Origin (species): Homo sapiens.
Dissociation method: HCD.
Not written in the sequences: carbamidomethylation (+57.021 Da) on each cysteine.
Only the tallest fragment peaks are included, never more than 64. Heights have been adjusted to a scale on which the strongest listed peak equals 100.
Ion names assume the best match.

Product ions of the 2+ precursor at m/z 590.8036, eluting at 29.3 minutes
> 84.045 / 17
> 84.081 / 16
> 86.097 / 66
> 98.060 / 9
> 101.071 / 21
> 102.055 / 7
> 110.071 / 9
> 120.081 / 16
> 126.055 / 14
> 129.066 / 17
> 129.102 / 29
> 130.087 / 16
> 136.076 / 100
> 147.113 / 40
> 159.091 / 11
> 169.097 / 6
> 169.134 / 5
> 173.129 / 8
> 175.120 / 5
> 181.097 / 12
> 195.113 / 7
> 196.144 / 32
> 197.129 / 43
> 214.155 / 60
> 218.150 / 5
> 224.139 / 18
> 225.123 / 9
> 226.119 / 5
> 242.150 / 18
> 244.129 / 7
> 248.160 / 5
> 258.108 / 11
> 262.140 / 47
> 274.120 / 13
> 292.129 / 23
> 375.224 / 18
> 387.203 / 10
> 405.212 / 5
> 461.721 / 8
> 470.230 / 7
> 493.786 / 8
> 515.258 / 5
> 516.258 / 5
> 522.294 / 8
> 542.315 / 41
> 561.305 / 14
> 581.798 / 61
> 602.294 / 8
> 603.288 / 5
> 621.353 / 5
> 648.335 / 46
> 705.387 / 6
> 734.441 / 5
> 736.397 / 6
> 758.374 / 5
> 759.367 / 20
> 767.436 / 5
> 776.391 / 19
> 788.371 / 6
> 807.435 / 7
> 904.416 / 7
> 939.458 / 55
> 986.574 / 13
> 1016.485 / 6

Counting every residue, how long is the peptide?
The peptide has 9 residues.

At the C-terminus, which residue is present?
Residue: lysine (K).

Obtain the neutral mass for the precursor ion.
1179.593 Da, which is the difference m/z − 1.00728 multiplied by 2.

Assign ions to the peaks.
147.113 = y1 +K | 262.140 = y2 +D | 375.224 = y3 +L | 561.305 = y4 +W | 648.335 = y5 +S | 776.391 = y6 +Q | 939.458 = y7 +Y | 470.230 = y7^2 | 242.150 = b2 +QI | 405.212 = b3 +Y | 129.102 = y1-H2O | 130.087 = y1-NH3 | 244.129 = y2-H2O | 759.367 = y6-NH3 | 461.721 = y7-NH3^2 | 224.139 = b2-H2O | 225.123 = b2-NH3 | 387.203 = b3-H2O | 515.258 = b4-H2O | 602.294 = b5-H2O | 788.371 = b6-H2O | 1016.485 = b8-H2O | 101.071 = a1 | 214.155 = a2 | 581.798 = precursor-H2O^2 | 274.120 = int(SW) | 292.129 = int(YQ) | 84.045 = Imm-Q-NH3 | 84.081 = Imm-K-NH3 | 86.097 = Imm-L/I | 136.076 = Imm-Y | 159.091 = Imm-W

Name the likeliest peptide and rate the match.
QIYQSWLDK
How sure: 99%

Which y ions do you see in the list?
y1, y2, y3, y4, y5, y6 and y7.